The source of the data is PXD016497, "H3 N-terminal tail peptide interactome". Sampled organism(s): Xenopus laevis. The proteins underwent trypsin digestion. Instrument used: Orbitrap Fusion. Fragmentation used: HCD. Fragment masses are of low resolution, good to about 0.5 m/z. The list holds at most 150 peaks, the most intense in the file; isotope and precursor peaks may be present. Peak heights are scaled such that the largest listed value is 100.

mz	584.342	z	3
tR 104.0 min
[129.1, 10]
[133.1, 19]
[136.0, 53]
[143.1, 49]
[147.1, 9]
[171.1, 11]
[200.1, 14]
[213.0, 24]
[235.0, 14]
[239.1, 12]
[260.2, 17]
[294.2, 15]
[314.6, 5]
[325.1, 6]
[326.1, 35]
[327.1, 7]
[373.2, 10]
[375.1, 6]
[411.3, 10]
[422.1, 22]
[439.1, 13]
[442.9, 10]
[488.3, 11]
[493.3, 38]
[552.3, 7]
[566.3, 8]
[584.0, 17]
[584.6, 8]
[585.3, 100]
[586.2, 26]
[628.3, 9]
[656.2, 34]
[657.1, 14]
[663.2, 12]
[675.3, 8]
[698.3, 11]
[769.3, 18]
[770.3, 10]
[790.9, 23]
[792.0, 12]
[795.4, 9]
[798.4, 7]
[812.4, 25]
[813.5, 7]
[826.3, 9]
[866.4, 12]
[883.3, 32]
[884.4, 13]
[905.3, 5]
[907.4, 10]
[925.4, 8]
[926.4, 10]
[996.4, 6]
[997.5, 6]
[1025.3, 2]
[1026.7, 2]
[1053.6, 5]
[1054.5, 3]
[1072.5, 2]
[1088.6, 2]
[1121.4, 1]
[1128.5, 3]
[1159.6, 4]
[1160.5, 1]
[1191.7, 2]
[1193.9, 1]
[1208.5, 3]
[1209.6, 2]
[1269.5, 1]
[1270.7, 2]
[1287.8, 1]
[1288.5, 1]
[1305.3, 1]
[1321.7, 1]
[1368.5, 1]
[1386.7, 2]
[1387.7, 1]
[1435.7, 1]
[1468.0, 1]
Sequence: GLPPVQAYLNIPDIIK
Est. probability: 0.99
Modified residues: none | Cleavages seen: 12 of 15 | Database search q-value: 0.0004 | From protein: Pyruvate carboxylase (LOC108715122, A0A1L8GCZ4) | Organism: Xenopus laevis | Order not fixed by the main ion series: G1-L2, I11-P12
Annotated peaks: 147.1 y1, 260.2 y2, 373.2 y3, 488.3 y4, 698.3 y6, 812.4 y7, 925.4 y8, 1088.6 y9, 1159.6 y10, 1287.8 y11, 1386.7 y12, 790.9 y14++, 171.1 b2, 663.2 b7, 826.3 b8, 1053.6 b10, 129.1 y1-H2O, 795.4 y7-NH3, 1270.7 y11-NH3, 143.1 a2, 136.0 Imm-Y, 813.5 y7 M+1, 1054.5 b10 M+1, 1160.5 y10 M+1, 1387.7 y12 M+1